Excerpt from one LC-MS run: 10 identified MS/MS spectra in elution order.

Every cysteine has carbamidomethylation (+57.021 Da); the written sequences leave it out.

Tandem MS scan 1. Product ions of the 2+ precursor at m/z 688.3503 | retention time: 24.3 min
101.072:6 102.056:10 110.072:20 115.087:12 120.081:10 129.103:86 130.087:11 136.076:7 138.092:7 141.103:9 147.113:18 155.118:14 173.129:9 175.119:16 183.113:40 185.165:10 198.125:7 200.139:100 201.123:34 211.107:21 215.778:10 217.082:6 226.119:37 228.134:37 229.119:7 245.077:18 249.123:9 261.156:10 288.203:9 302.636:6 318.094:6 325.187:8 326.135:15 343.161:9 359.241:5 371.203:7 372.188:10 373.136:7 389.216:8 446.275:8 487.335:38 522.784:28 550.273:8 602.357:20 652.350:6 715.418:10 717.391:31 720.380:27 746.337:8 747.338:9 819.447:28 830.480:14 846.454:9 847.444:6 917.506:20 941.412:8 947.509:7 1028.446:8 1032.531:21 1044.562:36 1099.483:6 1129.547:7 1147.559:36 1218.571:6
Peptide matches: {"NLDDSIDDARLK as its M+1 isotope": "99%"}
Fragment ions: [(147.11, "y1+"), (487.34, "y4+"), (602.36, "y5+"), (717.39, "y6+"), (830.48, "y7+"), (917.51, "y8+"), (1032.53, "y9+"), (1147.56, "y10+"), (228.13, "b2+"), (343.16, "b3+"), (129.10, "y1-H2O+"), (130.09, "y1-NH3+"), (1129.55, "y10-H2O+"), (211.11, "b2-NH3+"), (326.14, "b3-NH3+"), (200.14, "a2+"), (318.09, "internal-DDS")]

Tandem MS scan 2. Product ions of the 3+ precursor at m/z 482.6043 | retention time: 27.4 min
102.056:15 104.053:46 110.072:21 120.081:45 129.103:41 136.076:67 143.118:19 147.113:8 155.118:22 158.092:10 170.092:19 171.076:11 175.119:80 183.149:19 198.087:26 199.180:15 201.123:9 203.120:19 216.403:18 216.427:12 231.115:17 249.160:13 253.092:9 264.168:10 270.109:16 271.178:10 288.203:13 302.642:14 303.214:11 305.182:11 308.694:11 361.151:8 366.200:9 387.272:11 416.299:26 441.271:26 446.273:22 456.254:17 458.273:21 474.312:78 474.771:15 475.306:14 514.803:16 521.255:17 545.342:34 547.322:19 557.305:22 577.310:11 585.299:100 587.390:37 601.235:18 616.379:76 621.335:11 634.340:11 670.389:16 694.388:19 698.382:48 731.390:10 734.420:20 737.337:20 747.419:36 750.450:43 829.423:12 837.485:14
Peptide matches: {"ARVEEIMAEIKR as its M+1 isotope": "99%"}
Fragment ions: [(175.12, "y1+"), (303.21, "y2+"), (416.30, "y3+"), (545.34, "y4+"), (616.38, "y5+"), (308.69, "y5++"), (747.42, "y6+"), (456.25, "b4+"), (585.30, "b5+"), (698.38, "b6+"), (829.42, "b7+"), (158.09, "y1-NH3+"), (264.17, "y4-H2O++"), (557.31, "a5+"), (670.39, "a6+"), (102.06, "imm(E)"), (104.05, "imm(M)")]

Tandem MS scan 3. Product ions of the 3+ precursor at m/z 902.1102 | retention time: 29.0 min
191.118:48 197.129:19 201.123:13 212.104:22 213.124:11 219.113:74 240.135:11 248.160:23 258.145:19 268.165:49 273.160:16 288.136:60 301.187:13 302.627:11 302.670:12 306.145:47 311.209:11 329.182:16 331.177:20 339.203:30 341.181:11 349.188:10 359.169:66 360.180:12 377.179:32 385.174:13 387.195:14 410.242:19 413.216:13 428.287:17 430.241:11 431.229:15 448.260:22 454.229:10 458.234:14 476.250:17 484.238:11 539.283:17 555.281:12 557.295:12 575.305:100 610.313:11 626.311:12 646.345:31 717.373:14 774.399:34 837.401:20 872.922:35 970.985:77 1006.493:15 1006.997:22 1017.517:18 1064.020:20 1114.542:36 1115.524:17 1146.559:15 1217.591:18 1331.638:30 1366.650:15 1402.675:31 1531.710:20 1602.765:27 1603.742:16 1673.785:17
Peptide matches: {"FASAVTDAPVAAAEANAEDKGAAPTETK as its M+1 isotope": "99%"}
Fragment ions: [(248.16, "y2+"), (575.31, "y5+"), (646.35, "y6+"), (717.37, "y7+"), (774.40, "y8+"), (1017.52, "y10+"), (1146.56, "y11+"), (1217.59, "y12+"), (1331.64, "y13+"), (1402.68, "y14+"), (1531.71, "y15+"), (1602.77, "y16+"), (1673.79, "y17+"), (837.40, "y17++"), (872.92, "y18++"), (970.99, "y20++"), (1006.49, "y21++"), (1064.02, "y22++"), (1114.54, "y23++"), (219.11, "b2+"), (306.15, "b3+"), (377.18, "b4+"), (476.25, "b5+"), (360.18, "y3-NH3+"), (557.30, "y5-H2O+"), (288.14, "b3-H2O+"), (359.17, "b4-H2O+"), (458.23, "b5-H2O+"), (191.12, "a2+"), (349.19, "a4+"), (197.13, "internal-PV"), (201.12, "internal-VT"), (240.14, "internal-AAP"), (258.15, "internal-SAV"), (268.17, "internal-APV"), (329.18, "internal-ASAV"), (339.20, "internal-APVA"), (341.18, "internal-AAPT"), (385.17, "internal-TDAP"), (410.24, "internal-PVAAA"), (539.28, "internal-PVAAAE"), (1007.00, "y21++ isotope")]

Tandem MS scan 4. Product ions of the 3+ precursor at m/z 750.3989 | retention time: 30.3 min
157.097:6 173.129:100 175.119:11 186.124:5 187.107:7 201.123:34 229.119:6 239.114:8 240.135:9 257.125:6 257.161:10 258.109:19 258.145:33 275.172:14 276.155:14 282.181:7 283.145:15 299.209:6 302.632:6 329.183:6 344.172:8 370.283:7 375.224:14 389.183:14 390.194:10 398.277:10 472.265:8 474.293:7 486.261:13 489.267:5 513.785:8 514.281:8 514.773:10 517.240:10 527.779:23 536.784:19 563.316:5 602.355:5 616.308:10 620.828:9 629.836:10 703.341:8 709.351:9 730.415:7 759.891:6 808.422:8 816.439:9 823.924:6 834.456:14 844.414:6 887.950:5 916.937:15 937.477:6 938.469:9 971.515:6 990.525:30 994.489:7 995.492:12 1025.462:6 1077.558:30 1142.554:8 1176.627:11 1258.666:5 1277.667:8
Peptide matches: {"KGLVFMGTHTVSPYQQVVEK as its M+1 isotope": "99%"}
Fragment ions: [(276.16, "y2+"), (375.22, "y3+"), (474.29, "y4+"), (602.36, "y5+"), (730.42, "y6+"), (990.53, "y8+"), (1077.56, "y9+"), (1176.63, "y10+"), (1277.67, "y11+"), (186.12, "b2+"), (299.21, "b3+"), (398.28, "b4+"), (834.46, "b8+"), (971.52, "b9+"), (486.26, "b9++"), (536.78, "b10++"), (1258.67, "b12+"), (629.84, "b12++"), (759.89, "b14++"), (823.92, "b15++"), (887.95, "b16++"), (258.15, "y2-H2O+"), (282.18, "b3-NH3+"), (816.44, "b8-H2O+"), (527.78, "b10-H2O++"), (620.83, "b12-H2O++"), (370.28, "a4+"), (173.13, "internal-TV-CO"), (187.11, "internal-VS"), (201.12, "internal-TV"), (229.12, "internal-VE"), (239.11, "internal-TH"), (257.13, "internal-QQ"), (389.18, "internal-PYQ"), (517.24, "internal-PYQQ"), (616.31, "internal-PYQQV")]

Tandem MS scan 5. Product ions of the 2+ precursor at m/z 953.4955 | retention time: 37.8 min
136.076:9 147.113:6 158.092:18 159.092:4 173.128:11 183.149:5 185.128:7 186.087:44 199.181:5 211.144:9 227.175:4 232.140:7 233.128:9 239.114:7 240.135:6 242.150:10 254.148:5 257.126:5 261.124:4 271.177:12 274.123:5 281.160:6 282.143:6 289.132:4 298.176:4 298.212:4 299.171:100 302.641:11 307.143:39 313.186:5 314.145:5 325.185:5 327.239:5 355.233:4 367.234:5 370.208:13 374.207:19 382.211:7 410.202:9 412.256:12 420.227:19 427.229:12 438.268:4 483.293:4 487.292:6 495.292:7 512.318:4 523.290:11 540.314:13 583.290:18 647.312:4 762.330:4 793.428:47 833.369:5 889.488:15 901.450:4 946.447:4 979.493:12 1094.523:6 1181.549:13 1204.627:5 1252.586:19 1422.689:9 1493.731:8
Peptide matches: {"NAIIAGIASDGEPLYICK as its M+1 isotope": "99%"}
Fragment ions: [(147.11, "y1+"), (307.14, "y2+"), (420.23, "y3+"), (583.29, "y4+"), (793.43, "y6+"), (979.49, "y8+"), (1094.52, "y9+"), (1181.55, "y10+"), (1252.59, "y11+"), (1422.69, "y13+"), (1493.73, "y14+"), (186.09, "b2+"), (299.17, "b3+"), (412.26, "b4+"), (483.29, "b5+"), (540.31, "b6+"), (289.13, "y2-H2O+"), (281.16, "b3-H2O+"), (282.14, "b3-NH3+"), (523.29, "b6-NH3+"), (158.09, "a2+"), (271.18, "a3+"), (512.32, "a6+"), (183.15, "internal-PL-CO"), (185.13, "internal-AI"), (199.18, "internal-II-CO"), (211.14, "internal-PL"), (227.18, "internal-II"), (242.15, "internal-IAG"), (274.12, "internal-IC"), (298.21, "internal-AII"), (313.19, "internal-AGIA"), (355.23, "internal-IIAG"), (374.21, "internal-PLY"), (487.29, "internal-PLYI"), (136.08, "imm(Y)")]

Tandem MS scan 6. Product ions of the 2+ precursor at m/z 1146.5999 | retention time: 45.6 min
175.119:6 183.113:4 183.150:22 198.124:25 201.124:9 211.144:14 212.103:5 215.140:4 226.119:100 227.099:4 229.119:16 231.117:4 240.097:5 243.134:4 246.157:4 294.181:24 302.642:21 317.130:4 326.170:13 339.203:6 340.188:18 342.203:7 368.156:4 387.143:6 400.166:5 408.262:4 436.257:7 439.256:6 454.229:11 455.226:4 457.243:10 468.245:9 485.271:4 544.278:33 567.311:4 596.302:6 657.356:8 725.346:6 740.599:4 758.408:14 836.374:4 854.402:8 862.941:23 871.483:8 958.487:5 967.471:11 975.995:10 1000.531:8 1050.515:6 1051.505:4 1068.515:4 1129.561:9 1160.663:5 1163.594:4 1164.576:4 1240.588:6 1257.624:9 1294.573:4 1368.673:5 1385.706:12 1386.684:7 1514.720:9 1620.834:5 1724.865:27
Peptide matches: {"LDIPQPLEQQEELTISYFK as its M+1 isotope": "99%"}
Fragment ions: [(294.18, "y2+"), (457.24, "y3+"), (544.28, "y4+"), (657.36, "y5+"), (758.41, "y6+"), (871.48, "y7+"), (1000.53, "y8+"), (1129.56, "y9+"), (1257.62, "y10+"), (1385.71, "y11+"), (1514.72, "y12+"), (1724.87, "y14+"), (862.94, "y14++"), (229.12, "b2+"), (342.20, "b3+"), (439.26, "b4+"), (567.31, "b5+"), (1240.59, "y10-NH3+"), (1368.67, "y11-NH3+"), (201.12, "a2+"), (326.17, "internal-DIP"), (339.20, "internal-IPQ"), (340.19, "internal-PLE"), (436.26, "internal-IPQP"), (454.23, "internal-DIPQ"), (468.25, "internal-QPLE"), (596.30, "internal-PLEQQ"), (725.35, "internal-PLEQQE")]

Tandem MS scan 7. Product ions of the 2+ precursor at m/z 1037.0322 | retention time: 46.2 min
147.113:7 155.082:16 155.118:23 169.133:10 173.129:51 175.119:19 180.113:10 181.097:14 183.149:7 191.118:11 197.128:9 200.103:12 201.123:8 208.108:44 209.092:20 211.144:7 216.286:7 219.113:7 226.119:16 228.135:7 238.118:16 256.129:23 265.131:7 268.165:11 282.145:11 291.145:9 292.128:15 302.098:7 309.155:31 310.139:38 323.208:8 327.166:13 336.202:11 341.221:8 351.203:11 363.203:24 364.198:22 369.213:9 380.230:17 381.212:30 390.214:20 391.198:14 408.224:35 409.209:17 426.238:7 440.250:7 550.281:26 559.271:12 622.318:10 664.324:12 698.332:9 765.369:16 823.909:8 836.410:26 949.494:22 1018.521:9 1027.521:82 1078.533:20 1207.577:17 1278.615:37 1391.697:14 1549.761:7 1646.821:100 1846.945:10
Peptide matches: {"QPTVPGTIAEELATNPFMR as its M+1 isotope": "99%"}
Fragment ions: [(175.12, "y1+"), (550.28, "y4+"), (664.32, "y5+"), (765.37, "y6+"), (836.41, "y7+"), (949.49, "y8+"), (1078.53, "y9+"), (1207.58, "y10+"), (1278.62, "y11+"), (1391.70, "y12+"), (1549.76, "y14+"), (1646.82, "y15+"), (823.91, "y15++"), (1846.95, "y17+"), (226.12, "b2+"), (327.17, "b3+"), (426.24, "b4+"), (208.11, "b2-H2O+"), (209.09, "b2-NH3+"), (309.16, "b3-H2O+"), (310.14, "b3-NH3+"), (408.22, "b4-H2O+"), (409.21, "b4-NH3+"), (1027.52, "precursor-H2O++"), (155.08, "internal-PG"), (169.13, "internal-VP-CO"), (173.13, "internal-TV-CO"), (197.13, "internal-VP"), (201.12, "internal-TV"), (238.12, "internal-PGT-H2O"), (256.13, "internal-PGT"), (369.21, "internal-PGTI"), (440.25, "internal-PGTIA")]

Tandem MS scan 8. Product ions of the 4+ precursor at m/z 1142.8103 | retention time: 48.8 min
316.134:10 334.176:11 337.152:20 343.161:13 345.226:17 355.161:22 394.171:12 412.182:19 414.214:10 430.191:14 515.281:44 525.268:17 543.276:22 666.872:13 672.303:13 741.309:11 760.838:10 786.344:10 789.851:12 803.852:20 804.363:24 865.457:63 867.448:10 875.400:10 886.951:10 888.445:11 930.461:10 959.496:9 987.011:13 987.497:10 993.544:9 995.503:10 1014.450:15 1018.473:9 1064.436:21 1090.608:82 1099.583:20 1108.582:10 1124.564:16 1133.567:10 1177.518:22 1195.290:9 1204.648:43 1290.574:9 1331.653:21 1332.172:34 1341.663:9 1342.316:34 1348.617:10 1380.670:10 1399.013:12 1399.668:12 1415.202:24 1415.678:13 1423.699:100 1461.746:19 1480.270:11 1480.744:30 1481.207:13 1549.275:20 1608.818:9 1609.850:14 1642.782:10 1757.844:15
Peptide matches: {"SPSTGIYDNLEEYHLPSPMSVFELSYFEKNPKPFFEVAR as its M+3 isotope": "85%"}
Fragment ions: [(345.23, "y3+"), (865.46, "y7+"), (993.54, "y8+"), (1090.61, "y9+"), (1204.65, "y10+"), (666.87, "y11++"), (1124.56, "y18++"), (1331.65, "y22++"), (1423.70, "y24++"), (1480.27, "y25++"), (1341.66, "y33+++"), (430.19, "b5+"), (543.28, "b6+"), (1177.52, "b11+"), (803.85, "b14++"), (1415.20, "y24-NH3++"), (355.16, "b4-H2O+"), (412.18, "b5-H2O+"), (525.27, "b6-H2O+"), (515.28, "a6+"), (334.18, "internal-GIY"), (343.16, "internal-DNL"), (414.21, "internal-YHL")]

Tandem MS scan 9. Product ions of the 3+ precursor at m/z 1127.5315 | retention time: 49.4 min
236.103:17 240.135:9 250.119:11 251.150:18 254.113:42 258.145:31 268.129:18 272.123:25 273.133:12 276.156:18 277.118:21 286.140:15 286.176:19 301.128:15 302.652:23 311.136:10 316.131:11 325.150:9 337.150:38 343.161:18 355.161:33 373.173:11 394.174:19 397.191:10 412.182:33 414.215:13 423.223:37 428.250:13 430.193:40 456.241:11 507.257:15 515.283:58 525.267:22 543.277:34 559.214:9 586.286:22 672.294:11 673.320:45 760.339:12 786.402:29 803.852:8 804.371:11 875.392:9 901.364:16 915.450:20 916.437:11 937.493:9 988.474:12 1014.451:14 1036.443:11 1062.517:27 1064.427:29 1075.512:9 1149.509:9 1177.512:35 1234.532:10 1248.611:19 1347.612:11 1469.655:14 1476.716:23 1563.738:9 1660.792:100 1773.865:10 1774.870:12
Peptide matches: {"SPSTGIYDNLEEYHLPSPMSVFELSYFEK as its M+1 isotope": "99%"}
Fragment ions: [(276.16, "y2+"), (423.22, "y3+"), (586.29, "y4+"), (673.32, "y5+"), (786.40, "y6+"), (915.45, "y7+"), (1062.52, "y8+"), (1248.61, "y10+"), (1476.72, "y12+"), (1563.74, "y13+"), (1660.79, "y14+"), (1773.87, "y15+"), (272.12, "b3+"), (373.17, "b4+"), (430.19, "b5+"), (543.28, "b6+"), (1469.66, "b13+"), (803.85, "b14++"), (258.15, "y2-H2O+"), (254.11, "b3-H2O+"), (355.16, "b4-H2O+"), (412.18, "b5-H2O+"), (525.27, "b6-H2O+"), (515.28, "a6+"), (251.15, "internal-HL"), (268.13, "internal-PST-H2O"), (273.13, "internal-YH-CO"), (277.12, "internal-FE"), (286.14, "internal-PST"), (301.13, "internal-YH"), (311.14, "internal-YF"), (316.13, "internal-SPM"), (343.16, "internal-DNL"), (414.22, "internal-YHL"), (559.21, "internal-EEYH"), (1774.87, "y15+ isotope")]

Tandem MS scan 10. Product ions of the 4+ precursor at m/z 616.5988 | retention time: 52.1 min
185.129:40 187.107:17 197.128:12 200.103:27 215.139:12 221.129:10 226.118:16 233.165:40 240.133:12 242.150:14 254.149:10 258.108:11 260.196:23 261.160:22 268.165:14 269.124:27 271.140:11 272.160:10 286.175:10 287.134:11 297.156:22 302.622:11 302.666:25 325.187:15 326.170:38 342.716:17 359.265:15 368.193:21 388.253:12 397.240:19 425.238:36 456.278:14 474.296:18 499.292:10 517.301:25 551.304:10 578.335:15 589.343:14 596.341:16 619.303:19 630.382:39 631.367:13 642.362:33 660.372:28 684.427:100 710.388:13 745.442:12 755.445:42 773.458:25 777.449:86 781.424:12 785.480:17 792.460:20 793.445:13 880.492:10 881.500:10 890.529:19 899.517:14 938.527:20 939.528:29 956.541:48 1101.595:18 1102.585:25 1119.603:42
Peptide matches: {"ALTGLFGIIAGAASVYGNTPLDVIK as its M+2 isotope": "99%"}
Fragment ions: [(260.20, "y2+"), (359.27, "y3+"), (474.30, "y4+"), (684.43, "y6+"), (342.72, "y6++"), (785.48, "y7+"), (899.52, "y8+"), (956.54, "y9+"), (1119.60, "y10+"), (185.13, "b2+"), (286.18, "b3+"), (456.28, "b5+"), (660.37, "b7+"), (773.46, "b8+"), (881.50, "y8-H2O+"), (938.53, "y9-H2O+"), (1101.60, "y10-H2O+"), (1102.59, "y10-NH3+"), (551.30, "y10-H2O++"), (268.17, "b3-H2O+"), (325.19, "b4-H2O+"), (642.36, "b7-H2O+"), (755.45, "b8-H2O+"), (187.11, "internal-SV"), (197.13, "internal-LT-H2O"), (200.10, "internal-AGA"), (215.14, "internal-LT"), (233.17, "internal-LF-CO"), (242.15, "internal-IAG"), (254.15, "internal-LTG-H2O"), (261.16, "internal-LF"), (271.14, "internal-AGAA"), (272.16, "internal-LTG"), (287.13, "internal-GAAS"), (326.17, "internal-PLD"), (425.24, "internal-PLDV"), (939.53, "y9-H2O+ isotope")]

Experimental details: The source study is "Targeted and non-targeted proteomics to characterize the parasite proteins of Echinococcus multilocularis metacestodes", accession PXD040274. Sampled organism(s): Echinococcus multilocularis. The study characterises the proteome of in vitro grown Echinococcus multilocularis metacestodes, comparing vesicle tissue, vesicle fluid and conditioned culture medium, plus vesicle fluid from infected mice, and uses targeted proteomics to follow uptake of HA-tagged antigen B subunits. Experimental condition: material: metacestode vesicle tissue; method: nanoLC C18, Q Exactive, data-dependent label-free. The proteins underwent trypsin digestion. Peptides were fragmented with HCD.